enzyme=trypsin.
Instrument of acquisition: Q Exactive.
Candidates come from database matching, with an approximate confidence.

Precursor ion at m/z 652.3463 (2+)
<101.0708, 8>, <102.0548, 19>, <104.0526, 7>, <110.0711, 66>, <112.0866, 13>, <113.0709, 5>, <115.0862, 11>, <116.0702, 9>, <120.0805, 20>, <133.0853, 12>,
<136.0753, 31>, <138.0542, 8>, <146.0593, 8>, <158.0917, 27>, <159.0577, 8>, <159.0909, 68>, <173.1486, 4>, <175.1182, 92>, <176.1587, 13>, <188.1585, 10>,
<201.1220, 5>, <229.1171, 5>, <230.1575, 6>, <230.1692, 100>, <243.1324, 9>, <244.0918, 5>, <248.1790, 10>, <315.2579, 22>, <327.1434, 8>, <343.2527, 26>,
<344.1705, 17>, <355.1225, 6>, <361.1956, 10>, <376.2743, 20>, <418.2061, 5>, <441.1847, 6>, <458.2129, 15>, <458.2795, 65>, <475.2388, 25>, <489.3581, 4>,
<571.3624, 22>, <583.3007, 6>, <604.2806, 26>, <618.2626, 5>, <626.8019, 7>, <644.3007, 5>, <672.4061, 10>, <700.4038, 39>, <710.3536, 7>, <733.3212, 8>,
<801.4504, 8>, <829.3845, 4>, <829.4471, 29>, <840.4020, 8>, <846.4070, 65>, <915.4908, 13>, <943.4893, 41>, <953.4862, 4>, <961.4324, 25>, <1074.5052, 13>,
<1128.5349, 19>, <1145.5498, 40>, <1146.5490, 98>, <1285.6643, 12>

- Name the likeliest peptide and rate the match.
  1. (+229.16)-LDLEENWR: 0.99

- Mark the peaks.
  102.0548 (E immonium), 112.0866 (R-NH3 immonium), 158.0917 (y1-NH3), 159.0909 (W immonium), 175.1182 (y1), 201.1220 (internal-DL-CO), 229.1171 (internal-DL), 230.1692 (cleaved tag), 243.1324 (internal-LE), 244.0918 (internal-EN), 315.2579 (a1), 343.2527 (b1), 344.1705 (y2-NH3), 361.1956 (y2), 458.2129 (y3-NH3), 458.2795 (b2), 475.2388 (y3), 571.3624 (b3), 604.2806 (y4), 672.4061 (a4), 700.4038 (b4), 733.3212 (y5), 801.4504 (a5), 829.3845 (y6-NH3), 829.4471 (b5), 846.4070 (y6), 915.4908 (a6), 943.4893 (b6), 961.4324 (y7)

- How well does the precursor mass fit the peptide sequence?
  theoretical_mz=652.3458; error=+0.7 ppm.

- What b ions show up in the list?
  b1, b2, b3, b4, b5 and b6.